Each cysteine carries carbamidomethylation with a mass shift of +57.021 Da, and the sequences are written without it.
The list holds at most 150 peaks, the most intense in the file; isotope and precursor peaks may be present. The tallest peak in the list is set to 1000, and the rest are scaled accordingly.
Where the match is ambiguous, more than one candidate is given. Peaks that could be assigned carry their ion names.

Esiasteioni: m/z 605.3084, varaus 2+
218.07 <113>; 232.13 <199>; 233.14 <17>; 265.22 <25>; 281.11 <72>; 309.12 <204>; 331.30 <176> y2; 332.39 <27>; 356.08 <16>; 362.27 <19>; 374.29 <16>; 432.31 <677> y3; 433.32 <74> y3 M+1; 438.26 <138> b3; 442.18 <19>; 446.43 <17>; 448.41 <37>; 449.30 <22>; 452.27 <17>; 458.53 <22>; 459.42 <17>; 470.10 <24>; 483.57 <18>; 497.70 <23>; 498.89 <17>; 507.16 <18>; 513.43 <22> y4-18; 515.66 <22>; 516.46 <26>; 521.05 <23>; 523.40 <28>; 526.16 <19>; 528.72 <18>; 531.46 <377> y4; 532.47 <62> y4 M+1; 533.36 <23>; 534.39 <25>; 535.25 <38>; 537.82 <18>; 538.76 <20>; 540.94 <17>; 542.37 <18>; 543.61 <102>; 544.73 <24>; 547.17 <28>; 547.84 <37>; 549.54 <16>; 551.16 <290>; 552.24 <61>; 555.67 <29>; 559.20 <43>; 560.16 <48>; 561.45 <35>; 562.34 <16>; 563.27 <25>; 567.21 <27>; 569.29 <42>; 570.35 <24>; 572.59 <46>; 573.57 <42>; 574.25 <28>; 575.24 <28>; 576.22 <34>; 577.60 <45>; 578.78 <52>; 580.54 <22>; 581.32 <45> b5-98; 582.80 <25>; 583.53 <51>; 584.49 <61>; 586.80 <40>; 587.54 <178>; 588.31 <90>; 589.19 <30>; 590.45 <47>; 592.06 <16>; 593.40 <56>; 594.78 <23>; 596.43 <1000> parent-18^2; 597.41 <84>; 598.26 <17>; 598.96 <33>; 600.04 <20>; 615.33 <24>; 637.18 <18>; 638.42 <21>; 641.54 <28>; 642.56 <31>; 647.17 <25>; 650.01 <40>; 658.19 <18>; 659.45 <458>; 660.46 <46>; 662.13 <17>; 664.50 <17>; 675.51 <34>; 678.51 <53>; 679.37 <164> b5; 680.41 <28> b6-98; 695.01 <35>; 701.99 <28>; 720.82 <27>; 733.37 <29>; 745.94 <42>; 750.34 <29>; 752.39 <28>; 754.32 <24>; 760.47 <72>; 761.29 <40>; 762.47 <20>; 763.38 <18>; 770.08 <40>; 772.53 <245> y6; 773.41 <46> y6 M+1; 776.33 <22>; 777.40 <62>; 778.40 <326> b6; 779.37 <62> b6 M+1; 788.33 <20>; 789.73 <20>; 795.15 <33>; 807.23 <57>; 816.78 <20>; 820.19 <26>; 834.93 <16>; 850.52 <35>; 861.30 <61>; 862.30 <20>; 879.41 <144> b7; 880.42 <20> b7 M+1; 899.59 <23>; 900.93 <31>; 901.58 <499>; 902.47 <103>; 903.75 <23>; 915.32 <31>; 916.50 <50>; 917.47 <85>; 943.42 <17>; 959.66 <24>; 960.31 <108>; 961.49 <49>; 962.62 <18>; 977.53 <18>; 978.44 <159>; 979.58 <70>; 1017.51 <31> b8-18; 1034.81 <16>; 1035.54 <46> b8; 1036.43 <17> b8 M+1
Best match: QT[Phospho]QKP[Oxidation]VTRR
Estimated probability: 55%
Close rivals: QT[Phospho]QP[Oxidation]KVTRR, 30%
These differ by one swap of neighbours.

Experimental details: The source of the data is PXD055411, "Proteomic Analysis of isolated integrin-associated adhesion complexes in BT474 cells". The sample was taken from Homo sapiens. Experimental condition: strain: BT474; material: isolated integrin-associated adhesion complexes. Acquisition instrument: LTQ FT. Fragment masses are of low resolution, good to about 0.5 m/z.